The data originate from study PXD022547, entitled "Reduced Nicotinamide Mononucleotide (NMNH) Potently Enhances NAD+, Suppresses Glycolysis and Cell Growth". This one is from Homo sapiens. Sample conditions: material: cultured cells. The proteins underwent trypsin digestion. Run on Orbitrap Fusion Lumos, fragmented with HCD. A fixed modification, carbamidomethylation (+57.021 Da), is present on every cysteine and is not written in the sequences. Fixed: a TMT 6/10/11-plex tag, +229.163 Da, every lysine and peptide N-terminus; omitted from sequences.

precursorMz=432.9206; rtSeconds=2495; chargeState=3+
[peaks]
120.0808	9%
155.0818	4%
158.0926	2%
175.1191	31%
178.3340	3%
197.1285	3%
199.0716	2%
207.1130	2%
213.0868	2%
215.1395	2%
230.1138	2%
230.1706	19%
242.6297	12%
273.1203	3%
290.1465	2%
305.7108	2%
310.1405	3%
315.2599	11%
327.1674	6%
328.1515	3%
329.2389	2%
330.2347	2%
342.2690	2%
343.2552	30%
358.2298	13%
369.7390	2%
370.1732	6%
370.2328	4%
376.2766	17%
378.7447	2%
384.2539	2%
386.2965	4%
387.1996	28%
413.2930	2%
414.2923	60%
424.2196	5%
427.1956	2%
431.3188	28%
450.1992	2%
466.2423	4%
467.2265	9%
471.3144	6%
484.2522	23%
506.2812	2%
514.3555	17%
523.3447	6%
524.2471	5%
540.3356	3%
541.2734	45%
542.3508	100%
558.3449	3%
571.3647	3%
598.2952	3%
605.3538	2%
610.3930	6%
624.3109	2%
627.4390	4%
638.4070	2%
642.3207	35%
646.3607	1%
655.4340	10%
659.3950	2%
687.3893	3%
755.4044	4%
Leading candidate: IAQITGPPDR - 0.99
Molecular formula: C54[13C]4H98N15[15N]O17 | Precursor mass error: -0.1 ppm | Explained intensity: 76% | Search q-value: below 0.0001 | Neutral mass: 1295.740 Da
Explained peaks: 175.1191 (y(1)), 290.1465 (y(2)), 387.1996 (y(3)), 484.2522 (y(4)), 242.6297 (y(4) 2+), 541.2734 (y(5)), 642.3207 (y(6)), 755.4044 (y(7)), 343.2552 (b(1)), 414.2923 (b(2)), 542.3508 (b(3)), 655.4340 (b(4)), 158.0926 (y(1)-NH3), 273.1203 (y(2)-NH3), 370.1732 (y(3)-NH3), 466.2423 (y(4)-H2O), 467.2265 (y(4)-NH3), 524.2471 (y(5)-NH3), 624.3109 (y(6)-H2O), 638.4070 (b(4)-NH3), 315.2599 (a(1)), 386.2965 (a(2)), 514.3555 (a(3)), 627.4390 (a(4)), 155.0818 (int GP), 197.1285 (int IT-H2O), 213.0868 (int PD), 215.1395 (int IT), 310.1405 (int PPD), 230.1706 (whole tag)